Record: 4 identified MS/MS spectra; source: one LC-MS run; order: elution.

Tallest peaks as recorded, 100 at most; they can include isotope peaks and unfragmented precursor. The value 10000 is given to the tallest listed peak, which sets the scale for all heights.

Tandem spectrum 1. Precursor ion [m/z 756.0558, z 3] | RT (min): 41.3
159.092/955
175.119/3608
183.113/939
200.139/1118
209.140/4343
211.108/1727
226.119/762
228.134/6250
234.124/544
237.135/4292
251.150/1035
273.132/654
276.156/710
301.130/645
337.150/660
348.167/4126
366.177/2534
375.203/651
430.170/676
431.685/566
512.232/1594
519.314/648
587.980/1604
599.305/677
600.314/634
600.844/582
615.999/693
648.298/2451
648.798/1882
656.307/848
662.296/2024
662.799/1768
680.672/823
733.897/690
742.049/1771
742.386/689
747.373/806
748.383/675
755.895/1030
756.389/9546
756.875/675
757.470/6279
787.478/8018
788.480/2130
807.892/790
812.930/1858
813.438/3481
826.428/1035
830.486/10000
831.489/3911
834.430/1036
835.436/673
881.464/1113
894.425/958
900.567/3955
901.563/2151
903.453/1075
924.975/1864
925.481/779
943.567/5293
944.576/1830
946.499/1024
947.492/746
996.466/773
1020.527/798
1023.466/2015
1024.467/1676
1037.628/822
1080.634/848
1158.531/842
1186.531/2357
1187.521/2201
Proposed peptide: LNFSHGTHEYHLGTVK[Carbamyl]NIR (85%)
Fragment annotation: y1 at 175.12, y7 at 830.49, y8 at 943.57, y9 at 1080.63, y14(2+) at 834.43, b2 at 228.13, b3 at 375.20, b6 at 656.31, b8 at 894.43, b9 at 1023.47, b9(2+) at 512.23, b10 at 1186.53, b11(2+) at 662.30, b2-NH3 at 211.11, a2 at 200.14, a10 at 1158.53, internal HL at 251.15, internal YH-CO at 273.13, internal YH at 301.13, internal HEY at 430.17, b11(2+) isotope at 662.80, y7 isotope at 831.49, y8 isotope at 944.58, b9 isotope at 1024.47

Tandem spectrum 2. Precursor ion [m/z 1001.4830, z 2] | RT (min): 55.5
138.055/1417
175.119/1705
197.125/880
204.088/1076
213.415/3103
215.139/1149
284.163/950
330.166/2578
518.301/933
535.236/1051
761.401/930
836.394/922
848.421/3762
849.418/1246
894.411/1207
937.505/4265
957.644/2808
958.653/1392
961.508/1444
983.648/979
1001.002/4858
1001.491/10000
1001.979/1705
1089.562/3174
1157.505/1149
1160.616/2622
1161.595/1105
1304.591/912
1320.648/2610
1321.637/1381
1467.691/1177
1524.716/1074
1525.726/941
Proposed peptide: LTDFGFC[Carbamidomethyl]AQLSNEQSKR as its M+1 isotope (99%)
Fragment annotation: y1 at 175.12, y4 at 518.30, y6 at 761.40, y7 at 848.42, y8 at 961.51, y9 at 1089.56, y10 at 1160.62, y11 at 1320.65, y12 at 1467.69, y13 at 1524.72, y14(2+) at 836.39, b2 at 215.14, b3 at 330.17, b2-H2O at 197.13, y7 isotope at 849.42, y13 isotope at 1525.73

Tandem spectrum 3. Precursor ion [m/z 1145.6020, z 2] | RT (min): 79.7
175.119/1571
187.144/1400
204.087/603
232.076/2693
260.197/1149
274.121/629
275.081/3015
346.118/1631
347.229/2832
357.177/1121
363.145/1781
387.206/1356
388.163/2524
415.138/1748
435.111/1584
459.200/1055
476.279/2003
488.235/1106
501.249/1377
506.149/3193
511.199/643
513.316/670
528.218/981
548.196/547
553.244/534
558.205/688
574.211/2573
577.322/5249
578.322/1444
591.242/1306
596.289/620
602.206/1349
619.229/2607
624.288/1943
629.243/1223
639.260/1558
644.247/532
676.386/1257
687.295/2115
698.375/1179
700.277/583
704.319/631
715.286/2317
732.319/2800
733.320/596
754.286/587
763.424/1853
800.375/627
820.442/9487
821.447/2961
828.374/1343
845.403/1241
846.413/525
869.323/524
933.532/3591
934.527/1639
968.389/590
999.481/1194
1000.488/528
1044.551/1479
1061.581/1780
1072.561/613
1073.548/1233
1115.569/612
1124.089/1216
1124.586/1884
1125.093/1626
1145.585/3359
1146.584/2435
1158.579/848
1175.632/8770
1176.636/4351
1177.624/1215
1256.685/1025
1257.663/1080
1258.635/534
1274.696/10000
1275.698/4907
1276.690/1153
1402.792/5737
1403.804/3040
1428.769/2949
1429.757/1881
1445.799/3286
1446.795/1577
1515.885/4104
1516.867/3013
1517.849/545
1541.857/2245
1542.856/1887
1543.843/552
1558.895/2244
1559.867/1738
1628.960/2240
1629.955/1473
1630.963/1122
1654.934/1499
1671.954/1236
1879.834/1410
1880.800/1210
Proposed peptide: AC[Carbamidomethyl]NC[Carbamidomethyl]LLLK[Carbamyl]VNQIGSVTESIK (90%)
Fragment annotation: y2 at 260.20, y3 at 347.23, y4 at 476.28, y5 at 577.32, y6 at 676.39, y7 at 763.42, y8 at 820.44, y9 at 933.53, y10 at 1061.58, y11 at 1175.63, y12 at 1274.70, y13 at 1445.80, y14 at 1558.90, y15 at 1671.95, b2 at 232.08, b3 at 346.12, b4 at 506.15, b5 at 619.23, b6 at 732.32, b7 at 845.40, b9 at 1115.57, b19(2+) at 1072.56, y10-NH3 at 1044.55, y12-H2O at 1256.69, y12-NH3 at 1257.66, y13-NH3 at 1428.77, y14-NH3 at 1541.86, y15-NH3 at 1654.93, b5-NH3 at 602.21, b6-NH3 at 715.29, b7-NH3 at 828.37, b8-NH3 at 999.48, a5 at 591.24, a6 at 704.32, internal C[Carbamidomethyl]L at 274.12, internal C[Carbamidomethyl]N at 275.08, internal C[Carbamidomethyl]LL at 387.21, internal NC[Carbamidomethyl]L at 388.16, internal C[Carbamidomethyl]NC[Carbamidomethyl] at 435.11, internal NC[Carbamidomethyl]LL at 501.25, internal C[Carbamidomethyl]NC[Carbamidomethyl]L at 548.20, y5 isotope at 578.32, b6 isotope at 733.32, y8 isotope at 821.45, b7 isotope at 846.41, b8-NH3 isotope at 1000.49, y11 isotope at 1176.64, y12 isotope at 1275.70, y12 2nd isotope at 1276.69, y13 isotope at 1446.80, y14-NH3 isotope at 1542.86

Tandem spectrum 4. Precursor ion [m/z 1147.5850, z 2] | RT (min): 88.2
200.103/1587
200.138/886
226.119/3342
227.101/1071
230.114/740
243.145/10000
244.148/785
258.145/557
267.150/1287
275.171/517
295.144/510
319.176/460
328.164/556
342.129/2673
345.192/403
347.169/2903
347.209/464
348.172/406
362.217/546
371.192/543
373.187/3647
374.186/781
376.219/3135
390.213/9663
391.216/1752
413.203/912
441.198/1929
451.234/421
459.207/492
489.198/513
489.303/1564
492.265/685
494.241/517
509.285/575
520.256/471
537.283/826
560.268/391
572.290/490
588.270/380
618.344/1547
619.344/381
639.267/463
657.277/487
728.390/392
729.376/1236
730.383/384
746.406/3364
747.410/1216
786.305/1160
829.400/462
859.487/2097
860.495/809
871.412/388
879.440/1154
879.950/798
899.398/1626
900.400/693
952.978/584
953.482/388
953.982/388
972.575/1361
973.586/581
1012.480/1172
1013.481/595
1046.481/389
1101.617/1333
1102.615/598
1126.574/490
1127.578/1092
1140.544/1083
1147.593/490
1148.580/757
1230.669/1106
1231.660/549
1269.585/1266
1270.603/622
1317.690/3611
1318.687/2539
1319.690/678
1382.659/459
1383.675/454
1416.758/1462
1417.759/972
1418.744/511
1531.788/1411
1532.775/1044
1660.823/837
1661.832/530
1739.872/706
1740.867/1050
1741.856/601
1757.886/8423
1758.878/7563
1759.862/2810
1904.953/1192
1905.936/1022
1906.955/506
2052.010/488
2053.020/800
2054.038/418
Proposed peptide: AK[Carbamyl]FFPEDVSEELIQEITQK (90%)
Fragment annotation: y2 at 275.17, y3 at 376.22, y4 at 489.30, y5 at 618.34, y6 at 746.41, y7 at 859.49, y8 at 972.58, y9 at 1101.62, y10 at 1230.67, y11 at 1317.69, y12 at 1416.76, y13 at 1531.79, y14 at 1660.82, y15 at 1757.89, y15(2+) at 879.44, y16 at 1904.95, y16(2+) at 952.98, y17 at 2052.01, b2 at 243.15, b3 at 390.21, b4 at 537.28, y2-NH3 at 258.15, y6-H2O at 728.39, y6-NH3 at 729.38, y15-H2O at 1739.87, y15-NH3 at 1740.87, b2-NH3 at 226.12, b3-NH3 at 373.19, b4-NH3 at 520.26, b9-H2O at 1046.48, b10-H2O(2+) at 588.27, a3 at 362.22, a4 at 509.29, internal PE at 227.10, internal TQ at 230.11, internal FF-CO at 267.15, internal FF at 295.14, internal K[Carbamyl]F at 319.18, internal PED at 342.13, internal IQE at 371.19, internal PEDV at 441.20, internal SEEL at 459.21, internal FPED at 489.20, internal PEDVSE at 657.28, b2 isotope at 244.15, b3 isotope at 391.22, y5 isotope at 619.34, y6-NH3 isotope at 730.38, y6 isotope at 747.41, y7 isotope at 860.50, y15(2+) isotope at 879.95, y16(2+) isotope at 953.48, y16(2+) 2nd isotope at 953.98, y8 isotope at 973.59, y9 isotope at 1102.62, y11 isotope at 1318.69, y11 2nd isotope at 1319.69, y12 isotope at 1417.76, y14 isotope at 1661.83, y15-NH3 isotope at 1741.86, y15 isotope at 1758.88, y17 isotope at 2053.02, y17 2nd isotope at 2054.04

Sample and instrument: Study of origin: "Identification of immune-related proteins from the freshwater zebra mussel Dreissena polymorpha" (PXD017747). Species of origin: Dreissena polymorpha. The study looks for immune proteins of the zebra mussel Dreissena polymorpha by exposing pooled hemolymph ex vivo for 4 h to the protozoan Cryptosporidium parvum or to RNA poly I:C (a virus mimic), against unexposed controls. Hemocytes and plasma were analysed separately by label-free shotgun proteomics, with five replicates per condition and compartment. Proteolysis was carried out with trypsin. Spectrometer: Q Exactive HF.